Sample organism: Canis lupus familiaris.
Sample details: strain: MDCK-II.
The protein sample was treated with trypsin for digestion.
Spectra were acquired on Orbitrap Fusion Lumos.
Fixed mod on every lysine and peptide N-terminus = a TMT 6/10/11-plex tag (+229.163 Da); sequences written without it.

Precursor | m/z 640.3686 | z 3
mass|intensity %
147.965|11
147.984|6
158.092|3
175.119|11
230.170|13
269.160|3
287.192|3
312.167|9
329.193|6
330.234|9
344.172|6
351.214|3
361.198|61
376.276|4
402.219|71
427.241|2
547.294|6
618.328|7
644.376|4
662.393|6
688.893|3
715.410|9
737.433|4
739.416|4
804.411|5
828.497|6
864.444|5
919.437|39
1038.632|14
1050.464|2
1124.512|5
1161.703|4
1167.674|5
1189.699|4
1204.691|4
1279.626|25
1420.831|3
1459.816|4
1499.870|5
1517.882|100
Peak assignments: 175.119 y1 +R | 329.193 y3 +PG | 644.376 y6 +TTL | 715.410 y7 +A | 828.497 y8 +I | 1038.632 y10 +PL | 1167.674 y11 +E | 662.393 y12(2+) +R | 1420.831 y13 +P | 1517.882 y14 +P | 287.192 b1 +G | 402.219 b2 +D | 1204.691 b9 | 688.893 b11(2+) +AT | 739.416 b12(2+) +T | 158.092 y1-NH3 | 312.167 y3-NH3 | 1499.870 y14-H2O | 864.444 b6-NH3 | 1459.816 b12-H2O | 351.214 int(PPR) | 230.170 whole tag
Assignment: GDPPREPLIATTLPGR [very strong]
Mods: only the fixed ones; Elemental formula: C82[13C]4H144N23[15N]O25; Precursor error: +0.0 ppm; Cleavages seen: 13 of 15; Organism: Canis lupus; Precursor neutral mass: 1918.084 Da; Residues whose order the peaks leave open: P7-L8, P14-G15